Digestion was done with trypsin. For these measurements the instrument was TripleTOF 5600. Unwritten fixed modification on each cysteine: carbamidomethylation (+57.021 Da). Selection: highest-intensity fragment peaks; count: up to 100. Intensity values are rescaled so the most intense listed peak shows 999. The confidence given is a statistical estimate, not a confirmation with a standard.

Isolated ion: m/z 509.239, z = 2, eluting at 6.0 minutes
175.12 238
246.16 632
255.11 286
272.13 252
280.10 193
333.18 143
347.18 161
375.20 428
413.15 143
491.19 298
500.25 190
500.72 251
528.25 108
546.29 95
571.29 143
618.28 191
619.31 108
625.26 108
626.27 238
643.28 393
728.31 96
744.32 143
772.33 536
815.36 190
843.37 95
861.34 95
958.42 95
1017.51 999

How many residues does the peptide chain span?
Peptide length = 9 residues.

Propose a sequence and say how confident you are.
RDQGADEAR
Confidence: 0.99

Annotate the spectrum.
y(1): 175.12
y(2): 246.16
b(2)-NH3: 255.11
b(2): 272.13
y(3): 375.20
a(5): 500.25
precursor-NH3 2+: 500.72
b(5): 528.25
y(6): 618.28
b(6)-H2O: 625.26
b(6)-NH3: 626.27
b(6): 643.28
y(7)-H2O: 728.31
a(7): 744.32
b(7): 772.33
a(8): 815.36
b(8): 843.37
y(8): 861.34

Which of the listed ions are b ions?
b2, b5, b6, b7 and b8.

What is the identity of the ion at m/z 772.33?
m/z 772.33 corresponds to b(7), i.e. the first 7 residues (RDQGADE), charge 1+.